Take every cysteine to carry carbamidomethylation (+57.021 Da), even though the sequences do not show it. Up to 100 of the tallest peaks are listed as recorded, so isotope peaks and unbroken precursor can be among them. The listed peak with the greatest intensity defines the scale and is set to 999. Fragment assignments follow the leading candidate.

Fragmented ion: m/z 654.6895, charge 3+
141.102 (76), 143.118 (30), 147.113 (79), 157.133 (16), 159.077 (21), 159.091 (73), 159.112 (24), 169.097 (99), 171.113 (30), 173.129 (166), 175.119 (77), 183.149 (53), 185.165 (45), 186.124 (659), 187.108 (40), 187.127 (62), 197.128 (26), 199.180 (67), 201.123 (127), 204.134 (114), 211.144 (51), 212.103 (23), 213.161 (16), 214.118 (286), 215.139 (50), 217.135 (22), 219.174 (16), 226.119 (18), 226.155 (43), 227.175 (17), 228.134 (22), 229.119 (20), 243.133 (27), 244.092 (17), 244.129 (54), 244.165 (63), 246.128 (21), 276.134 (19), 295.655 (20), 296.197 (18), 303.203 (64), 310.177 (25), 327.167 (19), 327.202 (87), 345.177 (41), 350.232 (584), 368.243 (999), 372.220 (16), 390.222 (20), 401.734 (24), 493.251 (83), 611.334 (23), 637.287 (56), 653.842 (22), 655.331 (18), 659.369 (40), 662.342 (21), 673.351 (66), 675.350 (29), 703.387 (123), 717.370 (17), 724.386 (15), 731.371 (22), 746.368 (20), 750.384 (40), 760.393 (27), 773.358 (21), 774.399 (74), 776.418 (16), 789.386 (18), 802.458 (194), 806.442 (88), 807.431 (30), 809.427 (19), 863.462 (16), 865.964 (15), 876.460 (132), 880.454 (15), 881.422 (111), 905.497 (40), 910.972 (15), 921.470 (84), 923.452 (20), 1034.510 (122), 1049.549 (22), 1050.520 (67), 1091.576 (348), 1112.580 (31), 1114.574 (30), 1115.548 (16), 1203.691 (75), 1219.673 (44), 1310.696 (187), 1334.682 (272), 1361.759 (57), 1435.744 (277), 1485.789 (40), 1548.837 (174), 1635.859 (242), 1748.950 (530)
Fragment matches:
147.113	y1
173.129	int LS-CO
185.165	int VL-CO
186.124	a2
187.108	y2-NH3
187.127	a2 isotope
197.128	int LT-H2O
201.123	int LS
204.134	y2
213.161	int VL
214.118	b2
215.139	int LT
229.119	int EV
243.133	int EL
244.092	int NE
244.129	int N(+0.98)K
303.203	y3
310.177	b3-NH3
327.167	int TN(+0.98)K-H2O
327.202	b3
345.177	int TN(+0.98)K
611.334	b6-NH3
659.369	y6
806.442	y7
809.427	y15-H2O++
865.964	y16-H2O++
905.497	y8
1091.576	y10
1219.673	y11
1334.682	y12
1435.744	y13
1548.837	y14
1635.859	y15
1748.950	y16
Best candidate: NVLSLTN(+0.98)KGEVFNELVGK
How sure: 98%
PTMs: deamidation on N7
Matched intensity: 48%
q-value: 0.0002
Residues the ladder does not order: N1-V2, G9-E10, N13-L15

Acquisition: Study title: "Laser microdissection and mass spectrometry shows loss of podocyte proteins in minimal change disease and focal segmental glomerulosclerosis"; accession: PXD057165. Taxon: Homo sapiens. Sample conditions: material: kidney glomeruli (laser-microdissected, FFPE biopsy); clinical group: membranous nephropathy. enzyme=trypsin. Tandem mass spectra were obtained on Q Exactive.